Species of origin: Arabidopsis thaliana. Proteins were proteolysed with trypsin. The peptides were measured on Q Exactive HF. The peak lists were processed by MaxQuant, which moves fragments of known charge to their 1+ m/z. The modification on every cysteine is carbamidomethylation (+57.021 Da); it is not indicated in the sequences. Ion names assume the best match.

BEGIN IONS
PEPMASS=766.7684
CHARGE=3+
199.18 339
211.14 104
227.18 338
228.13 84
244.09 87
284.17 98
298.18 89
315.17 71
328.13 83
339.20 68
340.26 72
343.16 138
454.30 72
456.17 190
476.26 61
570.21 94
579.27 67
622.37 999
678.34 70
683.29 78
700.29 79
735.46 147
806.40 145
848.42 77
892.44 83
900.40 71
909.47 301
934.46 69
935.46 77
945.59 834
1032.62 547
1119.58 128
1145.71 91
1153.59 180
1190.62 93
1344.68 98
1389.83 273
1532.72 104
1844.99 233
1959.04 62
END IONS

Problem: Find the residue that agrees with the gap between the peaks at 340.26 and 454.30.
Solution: The observed gap, 114.04, agrees with the residue mass of asparagine (N), 114.04.

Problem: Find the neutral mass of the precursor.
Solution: In daltons, 2297.283, from (m/z − 1.00728) × 3.

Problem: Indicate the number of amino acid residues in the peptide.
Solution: It has 20 residues.

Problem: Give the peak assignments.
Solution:
- y2, 284.17
- y5, 622.37
- y6, 735.46
- y8, 945.59
- y9, 1032.62
- y10, 1145.71
- y12, 1389.83
- y16, 1844.99
- y17, 1959.04
- b2, 227.18
- b3, 340.26
- b4, 454.30
- b8, 909.47
- b10, 1153.59
- b8-NH3, 892.44
- a2, 199.18
- PL internal, 211.14
- IN internal, 228.13
- NE internal, 244.09
- ISP internal, 298.18
- IPQ internal, 339.20
- PDNE internal, 456.17
- PQIH internal, 476.26
- PDNEPF internal, 700.29

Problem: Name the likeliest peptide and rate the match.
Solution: LIINPDNEPFISPLIPQIHK
ID confidence: almost certain
Also possible: nothing close

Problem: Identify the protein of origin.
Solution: Armadillo repeat-containing protein LFR (LFR, Q9LS90), residues 317 to 336; the same sequence is also encoded elsewhere (other genes: 1).

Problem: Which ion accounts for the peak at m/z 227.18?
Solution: m/z 227.18: b2, the first 2 residues (LI), charge 1+.